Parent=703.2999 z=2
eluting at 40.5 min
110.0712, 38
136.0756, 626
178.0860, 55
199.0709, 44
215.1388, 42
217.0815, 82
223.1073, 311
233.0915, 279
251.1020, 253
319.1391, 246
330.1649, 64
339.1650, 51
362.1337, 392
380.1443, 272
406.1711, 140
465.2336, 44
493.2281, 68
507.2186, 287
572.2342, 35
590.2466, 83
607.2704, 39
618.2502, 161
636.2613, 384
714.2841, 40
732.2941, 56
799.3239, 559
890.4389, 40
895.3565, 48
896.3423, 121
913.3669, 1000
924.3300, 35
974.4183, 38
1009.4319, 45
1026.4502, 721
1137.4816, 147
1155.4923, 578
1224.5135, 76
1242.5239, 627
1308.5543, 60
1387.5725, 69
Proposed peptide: YSELNYETSHY - very strong, 99%
Modifications: none
Formula: C63H84N14O23
Explained intensity: 94%
Bond coverage: 10 of 10
Source protein: Catenin delta-2 (CTNND2, Q9UQB3)
Residues: 1207-1217
Protein's organism: Homo sapiens
Matched peaks:
110.0712: immonium H
136.0756: immonium Y
199.0709: internal-SE-18
217.0815: internal-SE
223.1073: a(2)
233.0915: b(2)-18
251.1020: b(2)
319.1391: y(2)
330.1649: internal-SEL
362.1337: b(3)-18
380.1443: b(3)
406.1711: y(3)
465.2336: a(4)
493.2281: b(4)
507.2186: y(4)
590.2466: b(5)-17
607.2704: b(5)
618.2502: y(5)-18
636.2613: y(5)
799.3239: y(6)
895.3565: y(7)-18
896.3423: y(7)-17
913.3669: y(7)
1009.4319: y(8)-17
1026.4502: y(8)
1137.4816: y(9)-18
1155.4923: y(9)
1224.5135: b(10)
1242.5239: y(10)

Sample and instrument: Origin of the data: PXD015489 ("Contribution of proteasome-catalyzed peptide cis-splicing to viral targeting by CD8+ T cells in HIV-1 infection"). Species of origin: Homo sapiens. Sample conditions: strain: C8166; material: T cell line cells; treatment: HIV-1 IIIB infection; extract: HLA class I-bound peptides (W6/32 immunoprecipitation). Proteolytic digestion was not part of the sample preparation. MS used: Orbitrap Fusion Lumos.